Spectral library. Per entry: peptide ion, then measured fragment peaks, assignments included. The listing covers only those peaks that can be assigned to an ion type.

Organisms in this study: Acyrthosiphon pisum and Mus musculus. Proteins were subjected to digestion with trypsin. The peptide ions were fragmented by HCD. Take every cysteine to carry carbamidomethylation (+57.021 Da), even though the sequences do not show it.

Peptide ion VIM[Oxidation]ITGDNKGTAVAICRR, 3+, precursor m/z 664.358
112.087 6 R-NH3 immonium
175.119 32 y1+
185.165 64 a2+
213.160 29 b2+
296.197 5 b3-CH4SO+
360.195 30 b3+
502.277 7 y9++
566.326 5 y10++
614.833 7 y11-NH3++
623.346 56 y11++
680.860 7 y12++
700.860 6 y13-NH3++
709.370 45 y13++
750.889 7 y14-H2O++
751.385 15 y14-NH3++
759.893 89 y14++
760.395 100 y14++ isotope
807.927 10 y15-NH3++
816.436 56 y15++
816.937 64 y15++ isotope
828.448 6 y7-NH3+
857.954 55 y16-CH4SO++
858.455 69 y16-CH4SO++ isotope
889.954 16 y16++
890.454 25 y16++ isotope
986.520 14 y9-NH3+
Est. probability: 0.99

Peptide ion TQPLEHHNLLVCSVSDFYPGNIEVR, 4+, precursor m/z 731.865
110.071 4 H immonium
120.081 56 F immonium
133.043 5 C(cam) immonium
136.076 69 Y immonium
155.081 5 internal-PG
175.119 10 y1+
230.114 21 b2+
248.070 3 internal-CS
269.125 8 internal-PGN
274.188 12 y2+
329.128 6 internal-VCS-H2O
347.139 3 internal-VCS
392.720 18 y7++
403.230 5 y3+
511.252 3 internal-PGNIE
516.315 3 y4+
535.773 10 b9++
592.315 11 b10++
630.358 7 y5+
641.854 6 b11++
642.356 7 b11++ isotope
687.379 26 y6+
721.864 3 b12++
722.366 4 b12++ isotope
728.347 3 internal-PLEHHN
756.375 5 b13-H2O++
756.876 8 b13-H2O++ isotope
765.383 4 b13++
767.404 5 y7-NH3+
784.431 100 y7+
915.944 3 b16++
916.445 6 b16++ isotope
947.495 9 y8+
1070.538 5 b9+
1183.623 7 b10+
1282.700 7 b11+
1283.701 7 b11+ isotope
Est. probability: 0.99